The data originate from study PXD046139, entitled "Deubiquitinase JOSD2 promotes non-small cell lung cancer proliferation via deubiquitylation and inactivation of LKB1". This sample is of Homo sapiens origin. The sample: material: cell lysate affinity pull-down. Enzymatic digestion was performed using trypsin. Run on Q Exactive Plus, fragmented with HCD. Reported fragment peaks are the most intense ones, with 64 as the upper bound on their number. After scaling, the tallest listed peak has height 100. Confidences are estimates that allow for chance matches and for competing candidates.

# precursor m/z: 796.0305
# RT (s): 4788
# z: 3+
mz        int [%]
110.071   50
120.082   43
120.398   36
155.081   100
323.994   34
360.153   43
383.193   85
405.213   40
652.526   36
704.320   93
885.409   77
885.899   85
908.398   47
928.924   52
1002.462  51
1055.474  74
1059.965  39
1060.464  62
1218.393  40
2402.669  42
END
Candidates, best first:
* PGLDFSPFDFAHFGFPSDNSGK: fairly high, 90%
Share of listed intensity explained: 76%; Source protein: Protein NDNF (NDNF, Q8TB73); Position in protein: 243-264; Protein's organism: Homo sapiens; Stretches of unproven order: P1-G2, P7-H12, G14-F15, P16-D18, N19-K22
Peak annotations:
155.08: b2
704.32: y7
383.19: b4
885.41: y16++
1055.47: y10
1060.46: y19++ 13C
928.92: y17++
1002.46: y18++
110.07: immonium H
908.40: y9
120.08: immonium F
360.15: internal-PFD
405.21: y4
1059.97: y19++